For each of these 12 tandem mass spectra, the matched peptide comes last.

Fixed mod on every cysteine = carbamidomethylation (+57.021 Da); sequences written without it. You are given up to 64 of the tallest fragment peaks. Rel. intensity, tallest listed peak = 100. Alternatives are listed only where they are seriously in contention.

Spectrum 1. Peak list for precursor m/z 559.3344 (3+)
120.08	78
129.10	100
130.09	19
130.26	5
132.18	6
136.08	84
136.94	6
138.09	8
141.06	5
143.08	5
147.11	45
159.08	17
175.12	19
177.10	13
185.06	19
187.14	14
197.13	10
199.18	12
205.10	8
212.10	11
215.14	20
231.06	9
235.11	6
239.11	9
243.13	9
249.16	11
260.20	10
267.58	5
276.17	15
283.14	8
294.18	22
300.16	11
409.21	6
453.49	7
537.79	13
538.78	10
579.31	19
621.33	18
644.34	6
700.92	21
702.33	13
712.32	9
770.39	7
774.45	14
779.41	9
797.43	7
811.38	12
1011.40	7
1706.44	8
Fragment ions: 147.11 is y1 +K | 260.20 is y2 +I | 187.14 is y3(2+) +L | 700.92 is y12(2+) | 774.45 is y13(2+) +F | 276.17 is b2 +KF | 129.10 is y1-H2O | 130.09 is y1-NH3 | 120.08 is imm(F)
Rank 1: KFIGLRPNFETLIK [0.90]

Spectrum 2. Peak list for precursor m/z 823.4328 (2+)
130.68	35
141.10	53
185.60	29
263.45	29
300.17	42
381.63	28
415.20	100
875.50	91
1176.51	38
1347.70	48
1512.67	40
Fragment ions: 875.50 is y7 | 300.17 is b2 +LW | 415.20 is b3 +D
Rank 1: LWDLENPNLYQLK [0.90]

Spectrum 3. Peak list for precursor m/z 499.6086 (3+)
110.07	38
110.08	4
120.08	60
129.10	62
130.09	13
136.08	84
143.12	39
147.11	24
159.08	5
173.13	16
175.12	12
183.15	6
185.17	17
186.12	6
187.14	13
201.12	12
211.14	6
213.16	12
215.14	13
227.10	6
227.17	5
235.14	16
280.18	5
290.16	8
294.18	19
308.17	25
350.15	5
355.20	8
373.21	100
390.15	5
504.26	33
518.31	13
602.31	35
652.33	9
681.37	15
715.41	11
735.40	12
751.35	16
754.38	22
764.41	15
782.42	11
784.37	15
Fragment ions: 147.11 is y1 +K | 373.21 is y3 +PE | 602.31 is y5 +TQ | 308.17 is b3 +GLH | 518.31 is b5 +PL | 681.37 is b6 +Y | 782.42 is b7 +T | 129.10 is y1-H2O | 130.09 is y1-NH3 | 355.20 is y3-H2O | 290.16 is b3-H2O | 764.41 is b7-H2O | 143.12 is a2 | 280.18 is a3 | 183.15 is PL-CO internal | 187.14 is TI-CO internal | 211.14 is PL internal | 215.14 is TI internal | 227.10 is PE internal | 110.07 is imm(H) | 136.08 is imm(Y)
Rank 1: GLHPLYTITQPEK [0.99]

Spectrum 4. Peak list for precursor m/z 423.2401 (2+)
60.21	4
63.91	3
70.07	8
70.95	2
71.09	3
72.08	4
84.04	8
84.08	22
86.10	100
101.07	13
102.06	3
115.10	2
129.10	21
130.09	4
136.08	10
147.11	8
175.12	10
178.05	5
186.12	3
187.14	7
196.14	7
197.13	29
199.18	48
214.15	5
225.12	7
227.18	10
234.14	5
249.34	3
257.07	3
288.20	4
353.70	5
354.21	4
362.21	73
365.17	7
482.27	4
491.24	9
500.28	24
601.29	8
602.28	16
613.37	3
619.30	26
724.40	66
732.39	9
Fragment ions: 147.11 is y1 +K | 234.14 is y2 +S | 491.24 is y4 +EQ | 619.30 is y5 +Q | 732.39 is y6 +I | 227.18 is b2 +LI | 129.10 is y1-H2O | 130.09 is y1-NH3 | 601.29 is y5-H2O | 602.28 is y5-NH3 | 199.18 is a2 | 84.04 is imm(E-H2O) | 84.08 is imm(K-NH3) | 86.10 is imm(L/I) | 101.07 is imm(Q) | 102.06 is imm(E)
Rank 1: LIQEQSK [0.99]

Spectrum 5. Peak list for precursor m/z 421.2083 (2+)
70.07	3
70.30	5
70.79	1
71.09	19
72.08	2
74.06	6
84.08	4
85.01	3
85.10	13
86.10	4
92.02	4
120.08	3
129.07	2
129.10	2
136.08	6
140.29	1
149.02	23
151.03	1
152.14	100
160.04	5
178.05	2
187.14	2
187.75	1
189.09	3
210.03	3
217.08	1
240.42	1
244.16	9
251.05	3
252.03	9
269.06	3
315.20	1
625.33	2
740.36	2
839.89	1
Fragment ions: 244.16 is y2 +PK | 315.20 is y3 +A | 625.33 is y5 +YF | 740.36 is y6 +D | 217.08 is b2 +TD | 129.10 is y1-H2O | 74.06 is a1 | 189.09 is a2 | 70.07 is imm(P) | 84.08 is imm(K-NH3) | 120.08 is imm(F) | 136.08 is imm(Y)
Rank 1: TDYFAPK [0.90]

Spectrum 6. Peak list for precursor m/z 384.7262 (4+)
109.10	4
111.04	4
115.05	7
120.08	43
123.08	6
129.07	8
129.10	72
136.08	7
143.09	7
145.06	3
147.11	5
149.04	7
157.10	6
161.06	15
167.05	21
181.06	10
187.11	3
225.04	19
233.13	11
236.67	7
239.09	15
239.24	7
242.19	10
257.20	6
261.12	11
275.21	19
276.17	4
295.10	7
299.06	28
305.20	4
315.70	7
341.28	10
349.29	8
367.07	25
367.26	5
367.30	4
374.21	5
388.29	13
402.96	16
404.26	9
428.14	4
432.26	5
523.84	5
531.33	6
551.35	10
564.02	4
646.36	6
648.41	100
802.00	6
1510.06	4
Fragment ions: 147.11 is y1 +K | 275.21 is y2 +K | 388.29 is y3 +L | 551.35 is y4 +Y | 648.41 is y5 +P | 129.10 is y1-H2O | 257.20 is y2-H2O | 374.21 is IPY internal | 120.08 is imm(F) | 136.08 is imm(Y)
Rank 1: EDVFKGVIPYLKK [0.90]

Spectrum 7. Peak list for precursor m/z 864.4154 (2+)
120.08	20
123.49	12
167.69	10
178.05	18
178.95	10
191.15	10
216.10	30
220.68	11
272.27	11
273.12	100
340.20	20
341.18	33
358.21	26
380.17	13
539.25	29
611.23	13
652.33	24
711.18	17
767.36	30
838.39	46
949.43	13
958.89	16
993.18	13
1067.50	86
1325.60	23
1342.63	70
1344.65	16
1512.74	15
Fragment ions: 539.25 is y4 | 652.33 is y5 +I | 767.36 is y6 +D | 838.39 is y7 +A | 1067.50 is y9 +TQ | 1342.63 is y11 +FQ | 1512.74 is y13 +GI | 216.10 is b2 +TN | 273.12 is b3 +G | 949.43 is y8-NH3 | 1325.60 is y11-NH3 | 120.08 is imm(F)
Rank 1: TNGIFQTQADIDNYK [0.99]

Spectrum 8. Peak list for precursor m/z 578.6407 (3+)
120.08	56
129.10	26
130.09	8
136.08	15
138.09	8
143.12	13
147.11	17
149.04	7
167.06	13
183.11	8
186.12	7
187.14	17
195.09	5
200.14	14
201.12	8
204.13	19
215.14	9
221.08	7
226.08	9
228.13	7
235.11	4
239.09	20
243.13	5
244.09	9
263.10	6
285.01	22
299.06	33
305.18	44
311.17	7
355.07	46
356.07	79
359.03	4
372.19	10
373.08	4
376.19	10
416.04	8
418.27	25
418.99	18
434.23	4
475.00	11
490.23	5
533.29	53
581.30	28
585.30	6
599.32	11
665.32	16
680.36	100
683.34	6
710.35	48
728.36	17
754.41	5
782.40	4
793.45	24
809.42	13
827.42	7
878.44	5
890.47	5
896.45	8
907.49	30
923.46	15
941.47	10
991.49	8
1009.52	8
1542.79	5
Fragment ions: 147.11 is y1 +K | 204.13 is y2 +G | 305.18 is y3 +T | 418.27 is y4 +L | 129.10 is y1-H2O | 130.09 is y1-NH3 | 186.12 is y2-H2O | 201.12 is y4-NH3(2+) | 120.08 is imm(F)
Rank 1: LIDDNGLSNQVFLTGK [0.90]

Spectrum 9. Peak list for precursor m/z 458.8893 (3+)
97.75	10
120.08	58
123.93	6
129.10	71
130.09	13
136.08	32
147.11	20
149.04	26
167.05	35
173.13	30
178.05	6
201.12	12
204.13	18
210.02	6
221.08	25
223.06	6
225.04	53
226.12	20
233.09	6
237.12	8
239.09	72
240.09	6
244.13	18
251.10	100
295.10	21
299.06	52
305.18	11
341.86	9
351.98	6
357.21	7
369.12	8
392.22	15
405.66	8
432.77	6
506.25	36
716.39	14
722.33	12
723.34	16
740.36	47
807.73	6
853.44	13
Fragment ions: 147.11 is y1 +K | 204.13 is y2 +G | 305.18 is y3 +T | 392.22 is y4 +S | 506.25 is y5 +N | 740.36 is y7 +SF | 853.44 is y8 +I | 722.33 is b6 | 129.10 is y1-H2O | 130.09 is y1-NH3 | 251.10 is a2 | 173.13 is IS-CO internal | 201.12 is IS internal | 244.13 is DK internal | 357.21 is DKI internal | 120.08 is imm(F) | 136.08 is imm(Y)
Rank 1: DYDKISFNSTGK [0.99]

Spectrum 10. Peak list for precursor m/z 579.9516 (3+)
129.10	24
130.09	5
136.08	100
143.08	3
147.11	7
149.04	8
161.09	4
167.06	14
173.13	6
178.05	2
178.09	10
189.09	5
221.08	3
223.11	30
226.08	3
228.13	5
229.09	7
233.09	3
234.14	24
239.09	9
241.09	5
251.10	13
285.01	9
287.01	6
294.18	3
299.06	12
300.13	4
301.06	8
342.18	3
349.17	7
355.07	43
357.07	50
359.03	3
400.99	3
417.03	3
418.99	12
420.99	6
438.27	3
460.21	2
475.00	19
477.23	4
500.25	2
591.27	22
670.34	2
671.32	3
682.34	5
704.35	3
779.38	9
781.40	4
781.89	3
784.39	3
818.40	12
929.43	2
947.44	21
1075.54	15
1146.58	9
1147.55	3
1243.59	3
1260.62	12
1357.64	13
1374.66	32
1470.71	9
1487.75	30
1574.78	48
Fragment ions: 147.11 is y1 +K | 234.14 is y2 +S | 349.17 is y3 +D | 477.23 is y4 +Q | 591.27 is y5 +N | 704.35 is y6 +I | 818.40 is y7 +N | 947.44 is y8 +E | 1075.54 is y9 +K | 1146.58 is y10 +A | 1260.62 is y11 +N | 1374.66 is y12 +N | 1487.75 is y13 +L | 1574.78 is y14 +S | 251.10 is b2 +YS | 129.10 is y1-H2O | 130.09 is y1-NH3 | 460.21 is y4-NH3 | 929.43 is y8-H2O | 1357.64 is y12-NH3 | 1470.71 is y13-NH3 | 779.38 is y14-NH3(2+) | 233.09 is b2-H2O | 223.11 is a2 | 228.13 is LN internal | 229.09 is NN internal | 300.13 is NNA internal | 342.18 is LNN internal | 136.08 is imm(Y)
Rank 1: YSLNNAKENINQDSK [0.99]

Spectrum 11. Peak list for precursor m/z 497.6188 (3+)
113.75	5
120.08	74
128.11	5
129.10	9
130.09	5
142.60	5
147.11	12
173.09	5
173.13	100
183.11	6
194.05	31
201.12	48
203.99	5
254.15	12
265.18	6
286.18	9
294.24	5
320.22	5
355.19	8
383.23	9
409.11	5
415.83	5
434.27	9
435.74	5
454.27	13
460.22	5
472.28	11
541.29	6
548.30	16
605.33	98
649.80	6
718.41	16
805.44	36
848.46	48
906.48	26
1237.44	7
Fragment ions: 147.11 is y1 +K | 434.27 is y4 +SSL | 548.30 is y5 +N | 605.33 is y6 +G | 718.41 is y7 +I | 805.44 is y8 +S | 906.48 is y9 +T | 201.12 is b2 +SL | 472.28 is b5 +VTA | 129.10 is y1-H2O | 130.09 is y1-NH3 | 183.11 is b2-H2O | 383.23 is b4-H2O | 454.27 is b5-H2O | 173.13 is a2 | 173.09 is TA internal | 286.18 is TAI internal
Rank 1: SLVTAITSIGNSSLK [0.99]

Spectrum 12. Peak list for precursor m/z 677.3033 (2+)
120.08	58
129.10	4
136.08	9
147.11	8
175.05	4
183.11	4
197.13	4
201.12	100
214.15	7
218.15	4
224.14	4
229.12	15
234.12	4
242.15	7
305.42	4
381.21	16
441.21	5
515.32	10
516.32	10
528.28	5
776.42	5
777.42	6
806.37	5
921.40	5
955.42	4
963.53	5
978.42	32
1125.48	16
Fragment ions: 147.11 is y1 +K | 218.15 is y2 +A | 381.21 is y3 +Y | 528.28 is y4 +F | 806.37 is y6 +DY | 921.40 is y7 +D | 978.42 is y8 +G | 1125.48 is y9 +F | 229.12 is b2 +DI | 129.10 is y1-H2O | 201.12 is a2 | 120.08 is imm(F) | 136.08 is imm(Y)
Rank 1: DIFGDDYFYAK [0.99]

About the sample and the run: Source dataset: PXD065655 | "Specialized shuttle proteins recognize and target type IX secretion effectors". Species sampled: Flavobacterium johnsoniae. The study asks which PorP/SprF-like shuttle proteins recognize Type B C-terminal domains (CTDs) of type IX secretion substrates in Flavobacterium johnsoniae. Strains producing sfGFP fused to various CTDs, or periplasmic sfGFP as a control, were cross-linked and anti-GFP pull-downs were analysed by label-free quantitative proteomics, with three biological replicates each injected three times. Proteins were cut into peptides with trypsin. MS instrument: Q Exactive Plus. Fragment m/z values are singly charged equivalents where a charge could be assigned, and as recorded otherwise.